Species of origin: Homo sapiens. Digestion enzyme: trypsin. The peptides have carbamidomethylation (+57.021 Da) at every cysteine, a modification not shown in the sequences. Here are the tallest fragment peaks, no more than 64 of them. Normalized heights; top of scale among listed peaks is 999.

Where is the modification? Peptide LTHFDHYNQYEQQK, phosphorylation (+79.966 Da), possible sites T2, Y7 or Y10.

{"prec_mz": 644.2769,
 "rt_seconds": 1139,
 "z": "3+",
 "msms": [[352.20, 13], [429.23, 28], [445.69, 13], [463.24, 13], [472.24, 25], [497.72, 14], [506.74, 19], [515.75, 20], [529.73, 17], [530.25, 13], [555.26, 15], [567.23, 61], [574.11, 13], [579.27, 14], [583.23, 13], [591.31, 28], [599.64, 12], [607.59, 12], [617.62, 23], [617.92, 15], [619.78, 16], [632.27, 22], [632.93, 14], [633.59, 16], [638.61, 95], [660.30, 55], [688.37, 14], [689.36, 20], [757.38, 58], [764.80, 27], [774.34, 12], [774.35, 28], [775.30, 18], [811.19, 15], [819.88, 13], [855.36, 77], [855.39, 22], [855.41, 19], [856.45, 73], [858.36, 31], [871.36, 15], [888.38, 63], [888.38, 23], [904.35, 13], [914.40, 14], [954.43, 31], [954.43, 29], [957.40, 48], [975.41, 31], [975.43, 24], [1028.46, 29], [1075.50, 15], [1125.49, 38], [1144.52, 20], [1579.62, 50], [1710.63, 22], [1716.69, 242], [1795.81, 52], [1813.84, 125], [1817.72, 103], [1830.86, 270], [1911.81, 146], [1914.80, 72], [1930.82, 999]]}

y5 at 775.30 and b8 at 1028.46 can be matched with the modification on Y10, but not with it on Y7. The observation of b8 at 1028.46, y11 at 1579.62 and y12 at 1716.69 is consistent with Y10 and inconsistent with T2. It is on Y10, making the peptide LTHFDHYNQY(ph)EQQK.

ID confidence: very high, 99%
Ions assigned: {"775.30": "y5", "1579.62": "y11", "1716.69": "y12 +H", "1817.72": "y13 +T", "352.20": "b3 +LTH", "1028.46": "b8", "764.80": "b11++ +QY(ph)E", "638.61": "precursor-NH3+++", "1930.82": "precursor"}